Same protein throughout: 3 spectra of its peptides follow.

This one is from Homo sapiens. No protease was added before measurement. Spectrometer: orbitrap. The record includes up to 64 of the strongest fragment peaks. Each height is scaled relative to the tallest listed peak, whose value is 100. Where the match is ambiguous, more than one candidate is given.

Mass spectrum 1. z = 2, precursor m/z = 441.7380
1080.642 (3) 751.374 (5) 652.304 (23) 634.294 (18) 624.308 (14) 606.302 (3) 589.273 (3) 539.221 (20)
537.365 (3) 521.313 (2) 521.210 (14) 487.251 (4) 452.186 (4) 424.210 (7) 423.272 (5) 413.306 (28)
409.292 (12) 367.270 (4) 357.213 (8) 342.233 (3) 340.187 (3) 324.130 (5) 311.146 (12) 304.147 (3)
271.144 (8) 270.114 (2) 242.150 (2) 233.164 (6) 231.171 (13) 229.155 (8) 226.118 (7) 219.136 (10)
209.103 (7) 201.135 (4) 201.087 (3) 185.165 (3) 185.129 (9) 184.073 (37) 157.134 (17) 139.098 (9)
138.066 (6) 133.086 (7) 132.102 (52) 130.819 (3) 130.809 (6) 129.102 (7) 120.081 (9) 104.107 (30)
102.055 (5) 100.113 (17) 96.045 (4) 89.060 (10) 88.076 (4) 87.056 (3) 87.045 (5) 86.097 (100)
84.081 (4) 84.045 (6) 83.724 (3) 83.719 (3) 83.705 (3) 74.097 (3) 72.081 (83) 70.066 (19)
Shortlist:
* AHDQSLVL (confident, 99%)
Labelled peaks:
72.08 → imm(V)
84.05 → imm(Q-NH3)
86.10 → imm(L/I)
132.10 → y1
209.10 → b2
231.17 → y2
270.11 → b5^2
324.13 → b3
452.19 → b4
521.21 → b5-H2O
539.22 → b5
624.31 → a6
634.29 → b6-H2O
652.30 → b6
751.37 → b7

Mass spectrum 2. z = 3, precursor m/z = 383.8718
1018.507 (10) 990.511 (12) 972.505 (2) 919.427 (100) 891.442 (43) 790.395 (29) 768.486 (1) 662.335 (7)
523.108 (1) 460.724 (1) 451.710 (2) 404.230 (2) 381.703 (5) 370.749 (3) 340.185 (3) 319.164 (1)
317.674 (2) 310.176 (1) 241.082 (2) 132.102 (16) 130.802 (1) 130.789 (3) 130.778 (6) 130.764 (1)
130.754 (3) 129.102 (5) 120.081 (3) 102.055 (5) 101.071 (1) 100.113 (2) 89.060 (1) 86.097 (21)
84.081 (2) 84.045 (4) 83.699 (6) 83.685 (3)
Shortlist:
* RRDSFQEVL (confident, 99%)
Labelled peaks:
84.05 → imm(E-H2O)
86.10 → imm(L/I)
101.07 → imm(Q)
102.06 → imm(E)
120.08 → imm(F)
132.10 → y1
451.71 → b7-NH3^2
662.34 → b5
790.40 → b6
891.44 → a7
919.43 → b7
990.51 → a8
1018.51 → b8

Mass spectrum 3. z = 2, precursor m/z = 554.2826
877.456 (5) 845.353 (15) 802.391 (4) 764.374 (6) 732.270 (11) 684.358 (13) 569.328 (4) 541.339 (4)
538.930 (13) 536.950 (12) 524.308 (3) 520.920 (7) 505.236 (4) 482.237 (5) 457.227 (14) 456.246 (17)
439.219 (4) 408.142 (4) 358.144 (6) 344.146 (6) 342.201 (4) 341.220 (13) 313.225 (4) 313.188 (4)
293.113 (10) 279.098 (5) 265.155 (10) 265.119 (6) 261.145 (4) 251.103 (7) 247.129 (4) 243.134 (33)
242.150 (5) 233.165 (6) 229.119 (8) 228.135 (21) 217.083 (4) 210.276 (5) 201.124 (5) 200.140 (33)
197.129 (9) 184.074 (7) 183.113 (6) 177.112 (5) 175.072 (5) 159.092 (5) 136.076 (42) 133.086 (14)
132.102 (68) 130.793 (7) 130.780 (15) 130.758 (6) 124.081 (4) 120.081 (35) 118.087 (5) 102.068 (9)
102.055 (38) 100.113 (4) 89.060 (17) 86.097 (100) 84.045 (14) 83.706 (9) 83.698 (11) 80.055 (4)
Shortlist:
* NLLDLDYEL (confident, 99%)
Labelled peaks:
84.05 → imm(E-H2O)
86.10 → imm(L/I)
102.06 → imm(E)
132.10 → y1
136.08 → imm(Y)
200.14 → a2
201.12 → int(LD-CO)
228.14 → b2
229.12 → int(LD)
243.13 → y2-H2O
251.10 → int(DY-CO)
261.15 → y2
265.12 → int(YE-CO)
279.10 → int(DY)
293.11 → int(YE)
313.23 → a3
341.22 → b3
342.20 → int(LLD)
344.15 → int(DLD)
408.14 → int(DYE)
439.22 → b4-NH3
456.25 → b4
457.23 → int(LDLD)
541.34 → a5
569.33 → b5
684.36 → b6

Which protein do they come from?
Collagen alpha-3(VI) chain (COL6A3, P12111).